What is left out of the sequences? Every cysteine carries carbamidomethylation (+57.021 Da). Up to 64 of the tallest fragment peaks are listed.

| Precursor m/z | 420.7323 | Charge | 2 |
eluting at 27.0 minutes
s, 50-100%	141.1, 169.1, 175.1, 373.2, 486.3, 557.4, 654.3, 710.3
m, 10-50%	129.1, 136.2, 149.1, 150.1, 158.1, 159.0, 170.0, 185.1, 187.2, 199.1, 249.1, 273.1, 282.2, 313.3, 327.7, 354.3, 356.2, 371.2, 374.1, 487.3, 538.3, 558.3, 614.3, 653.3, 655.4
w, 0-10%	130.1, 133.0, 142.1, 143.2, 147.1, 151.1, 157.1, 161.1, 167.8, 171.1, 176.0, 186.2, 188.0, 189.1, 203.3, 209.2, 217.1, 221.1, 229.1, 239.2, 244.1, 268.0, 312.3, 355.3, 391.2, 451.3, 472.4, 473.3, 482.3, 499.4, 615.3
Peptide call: GEPAIPTR
Estimated confidence: very high
PTMs: none | Formula: C36H61N11O12 | Calculated monoisotopic mass: 839.4501 Da | Precursor error: -0.1 ppm | Share of listed intensity explained: 53% | Source protein: Nicotinate phosphoribosyltransferase (MSMEI_4784, I7G6B0) | Location: 421-428 | Protein's organism: Mycolicibacterium smegmatis | Order not fixed by the main ion series: G1-E2, P6-T7
Marked peaks: y1-H2O (157.1), y1-NH3 (158.1), a2 (159.0), b2-H2O (169.1), y1 (175.1), b2 (187.2), y6(2+) (327.7), y3-NH3 (356.2), y3 (373.2), y3 13C (374.1), y4 (486.3), y4 13C (487.3), y5 (557.4), y5 13C (558.3), y6 (654.3), y6 13C (655.4)

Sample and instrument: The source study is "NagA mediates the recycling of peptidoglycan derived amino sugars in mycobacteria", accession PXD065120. Sample: Mycolicibacterium smegmatis. Conditions of this sample: material: whole cells; medium: Middlebrook 7H9; time: mid-exponential phase (OD600 0.8); genotype: nagA deletion mutant. Proteins were subjected to digestion with trypsin. Tandem mass spectra were obtained on Orbitrap Fusion. Fragment m/z values are accurate only to about 0.5.